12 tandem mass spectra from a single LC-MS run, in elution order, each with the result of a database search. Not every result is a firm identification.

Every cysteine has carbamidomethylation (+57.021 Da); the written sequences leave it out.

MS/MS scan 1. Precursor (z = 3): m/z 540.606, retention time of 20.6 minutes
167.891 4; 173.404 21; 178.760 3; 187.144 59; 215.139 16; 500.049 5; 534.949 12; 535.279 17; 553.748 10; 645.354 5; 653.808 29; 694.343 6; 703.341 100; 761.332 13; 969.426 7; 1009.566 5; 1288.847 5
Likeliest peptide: TIVSIHAHPDDEASK
Posterior probability: 90%
Peaks accounted for: {"187.144": "a2", "215.139": "b2", "553.748": "y10^2", "653.808": "y12^2", "703.341": "y13^2", "761.332": "y7", "969.426": "y9"}

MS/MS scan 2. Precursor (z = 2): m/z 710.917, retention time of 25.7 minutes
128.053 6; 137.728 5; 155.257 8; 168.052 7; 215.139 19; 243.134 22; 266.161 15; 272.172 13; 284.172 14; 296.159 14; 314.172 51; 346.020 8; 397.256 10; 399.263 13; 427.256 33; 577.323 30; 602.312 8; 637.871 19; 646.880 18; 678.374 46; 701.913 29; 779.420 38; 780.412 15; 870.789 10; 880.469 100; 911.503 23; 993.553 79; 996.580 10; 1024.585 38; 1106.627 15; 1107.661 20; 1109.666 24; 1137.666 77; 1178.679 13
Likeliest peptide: LGRDEVGLAIIHK
Posterior probability: 90%
Peaks accounted for: {"266.161": "y2-H2O", "284.172": "y2", "397.256": "y3", "637.871": "b12^2", "701.913": "precursor-H2O^2", "911.503": "b9", "1024.585": "b10", "1109.666": "a11", "1137.666": "b11"}

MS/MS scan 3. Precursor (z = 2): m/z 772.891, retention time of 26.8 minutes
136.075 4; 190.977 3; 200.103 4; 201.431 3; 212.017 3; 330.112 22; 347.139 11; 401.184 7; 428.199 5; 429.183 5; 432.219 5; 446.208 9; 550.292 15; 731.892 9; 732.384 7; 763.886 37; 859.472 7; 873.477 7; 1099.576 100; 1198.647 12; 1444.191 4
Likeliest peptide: QAM[Oxidation]VPEGATVIEQR
Posterior probability: 90%
Peaks accounted for: {"200.103": "b2", "330.112": "b3-NH3", "347.139": "b3", "428.199": "b4-H2O", "429.183": "b4-NH3", "432.219": "y3", "446.208": "b4", "550.292": "y10^2", "763.886": "precursor-H2O^2", "873.477": "y8", "1099.576": "y10", "1198.647": "y11"}

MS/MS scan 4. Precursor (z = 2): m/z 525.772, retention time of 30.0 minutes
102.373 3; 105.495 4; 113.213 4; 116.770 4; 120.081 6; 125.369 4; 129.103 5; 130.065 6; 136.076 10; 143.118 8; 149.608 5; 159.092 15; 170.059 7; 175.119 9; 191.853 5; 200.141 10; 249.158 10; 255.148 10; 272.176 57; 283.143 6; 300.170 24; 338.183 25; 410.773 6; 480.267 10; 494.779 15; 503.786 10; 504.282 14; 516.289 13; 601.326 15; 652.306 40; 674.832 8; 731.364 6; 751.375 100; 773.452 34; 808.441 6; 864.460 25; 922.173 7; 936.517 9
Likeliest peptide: WLVAQDYR
Posterior probability: 99%
Peaks accounted for: {"136.076": "imm Y", "159.092": "imm W", "175.119": "y1", "272.176": "a2", "300.170": "b2", "338.183": "y2", "652.306": "y5", "751.375": "y6", "864.460": "y7"}

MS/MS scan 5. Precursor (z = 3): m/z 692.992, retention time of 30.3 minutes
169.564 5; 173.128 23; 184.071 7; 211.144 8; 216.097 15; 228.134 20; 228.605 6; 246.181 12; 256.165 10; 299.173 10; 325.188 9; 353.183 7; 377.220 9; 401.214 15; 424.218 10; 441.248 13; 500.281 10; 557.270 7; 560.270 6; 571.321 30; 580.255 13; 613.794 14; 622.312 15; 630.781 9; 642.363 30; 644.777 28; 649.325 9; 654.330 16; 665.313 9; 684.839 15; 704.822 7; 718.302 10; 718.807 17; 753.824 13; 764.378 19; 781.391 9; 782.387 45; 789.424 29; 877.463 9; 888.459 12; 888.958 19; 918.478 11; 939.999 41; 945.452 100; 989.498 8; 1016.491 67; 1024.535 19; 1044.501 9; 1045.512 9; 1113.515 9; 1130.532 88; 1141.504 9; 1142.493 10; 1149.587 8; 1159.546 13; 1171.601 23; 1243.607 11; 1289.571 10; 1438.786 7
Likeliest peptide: M[Oxidation]DFVHHGTFAEFAAVPER
Posterior probability: 90%
Peaks accounted for: {"401.214": "y3", "500.281": "y4", "560.270": "y10-NH3^2", "571.321": "y5", "580.255": "b10^2", "642.363": "y6", "644.777": "b11^2", "718.302": "b12^2", "718.807": "b12^2 13C", "753.824": "b13^2", "789.424": "y7", "918.478": "y8", "989.498": "y9", "1141.504": "b10-H2O"}

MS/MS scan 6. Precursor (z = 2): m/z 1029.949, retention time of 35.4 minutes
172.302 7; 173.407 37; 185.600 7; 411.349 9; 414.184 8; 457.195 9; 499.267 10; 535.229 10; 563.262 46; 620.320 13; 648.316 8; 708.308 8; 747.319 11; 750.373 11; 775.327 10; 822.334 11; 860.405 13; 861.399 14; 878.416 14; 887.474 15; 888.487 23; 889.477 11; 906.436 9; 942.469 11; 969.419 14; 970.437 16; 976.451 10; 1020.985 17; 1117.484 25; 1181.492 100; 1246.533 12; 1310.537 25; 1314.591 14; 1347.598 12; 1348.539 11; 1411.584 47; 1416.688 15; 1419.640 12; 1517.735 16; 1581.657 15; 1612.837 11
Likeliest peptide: IGCFGLTEPDFGSDPSGM[Oxidation]R
Posterior probability: 90%
Peaks accounted for: {"499.267": "y5-CH4SO", "535.229": "b5", "563.262": "y5", "620.320": "a6", "648.316": "b6", "747.319": "y7-H2O", "822.334": "y8", "860.405": "b8-H2O", "878.416": "b8", "969.419": "y9", "1181.492": "y11", "1246.533": "y12-CH4SO", "1310.537": "y12", "1411.584": "y13", "1581.657": "y15"}

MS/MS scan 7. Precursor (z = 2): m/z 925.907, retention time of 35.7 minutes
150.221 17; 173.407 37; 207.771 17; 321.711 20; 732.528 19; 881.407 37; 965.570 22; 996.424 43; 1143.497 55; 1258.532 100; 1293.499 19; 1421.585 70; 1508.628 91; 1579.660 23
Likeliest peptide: IGTASYDFDDYDEALR
Posterior probability: 90%
Peaks accounted for: {"881.407": "y7", "996.424": "y8", "1143.497": "y9", "1258.532": "y10", "1421.585": "y11", "1508.628": "y12", "1579.660": "y13"}

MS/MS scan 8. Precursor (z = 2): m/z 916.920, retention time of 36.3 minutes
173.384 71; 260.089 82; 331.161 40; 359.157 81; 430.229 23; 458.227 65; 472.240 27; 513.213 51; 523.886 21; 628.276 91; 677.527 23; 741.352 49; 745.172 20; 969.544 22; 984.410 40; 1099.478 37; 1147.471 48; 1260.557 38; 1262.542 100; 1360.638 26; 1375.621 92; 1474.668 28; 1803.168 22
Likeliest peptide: SGDVVLYENDLPDHYP
Posterior probability: 90%
Peaks accounted for: {"260.089": "b3", "331.161": "a4", "359.157": "b4", "430.229": "a5", "458.227": "b5", "513.213": "y4-H2O", "628.276": "y5", "741.352": "y6", "1099.478": "y9", "1262.542": "y10", "1375.621": "y11", "1474.668": "y12"}

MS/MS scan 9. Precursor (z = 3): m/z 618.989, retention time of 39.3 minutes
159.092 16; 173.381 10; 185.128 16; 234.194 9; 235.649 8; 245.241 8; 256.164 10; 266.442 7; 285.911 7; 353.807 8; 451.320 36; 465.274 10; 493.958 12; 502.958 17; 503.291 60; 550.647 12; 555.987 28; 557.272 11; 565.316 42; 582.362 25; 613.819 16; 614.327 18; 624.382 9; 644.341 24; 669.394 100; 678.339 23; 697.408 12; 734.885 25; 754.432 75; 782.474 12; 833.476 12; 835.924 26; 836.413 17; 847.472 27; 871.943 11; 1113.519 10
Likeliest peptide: IAAMLELGAGFHPDLSGR
Posterior probability: 90%
Peaks accounted for: {"185.128": "b2", "256.164": "b3", "557.272": "y11^2", "613.819": "y12^2", "644.341": "y6", "678.339": "y13^2", "734.885": "y14^2", "835.924": "y16^2"}

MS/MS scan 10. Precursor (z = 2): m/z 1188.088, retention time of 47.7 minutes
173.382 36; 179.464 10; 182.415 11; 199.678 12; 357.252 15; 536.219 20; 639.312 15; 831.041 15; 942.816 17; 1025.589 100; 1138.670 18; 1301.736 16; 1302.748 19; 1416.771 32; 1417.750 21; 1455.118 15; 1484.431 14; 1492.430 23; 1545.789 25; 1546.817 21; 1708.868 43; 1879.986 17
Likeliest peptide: EGYFGLYEDYLPLELSEPIK
Posterior probability: 90%
Peaks accounted for: {"357.252": "y3", "536.219": "b5-H2O", "1025.589": "y9", "1138.670": "y10", "1301.736": "y11", "1302.748": "y11 13C", "1416.771": "y12", "1545.789": "y13", "1708.868": "y14"}

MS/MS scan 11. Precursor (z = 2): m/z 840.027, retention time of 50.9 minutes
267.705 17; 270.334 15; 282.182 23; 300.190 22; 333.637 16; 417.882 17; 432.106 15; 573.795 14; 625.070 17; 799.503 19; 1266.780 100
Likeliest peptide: VVTIPASLVAVLLIDR
Posterior probability: 60%
Peaks accounted for: {"282.182": "b3-H2O", "300.190": "b3", "799.503": "y7", "1266.780": "y12"}

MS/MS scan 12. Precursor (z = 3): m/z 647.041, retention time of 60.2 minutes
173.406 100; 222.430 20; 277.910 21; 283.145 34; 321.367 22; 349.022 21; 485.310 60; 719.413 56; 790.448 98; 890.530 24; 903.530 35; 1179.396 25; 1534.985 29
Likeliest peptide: YFAIIPALFLAAYPQLK
Posterior probability: 90%
Peaks accounted for: {"283.145": "a2", "485.310": "y4", "719.413": "y6", "790.448": "y7", "903.530": "y8"}

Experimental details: The sample analysed here came from Ferrimicrobium acidiphilum DSM 19497. Sample details: strain: DSM 19497; material: cells. The protease here was trypsin. Tandem mass spectra were obtained on Orbitrap Fusion by means of HCD fragmentation.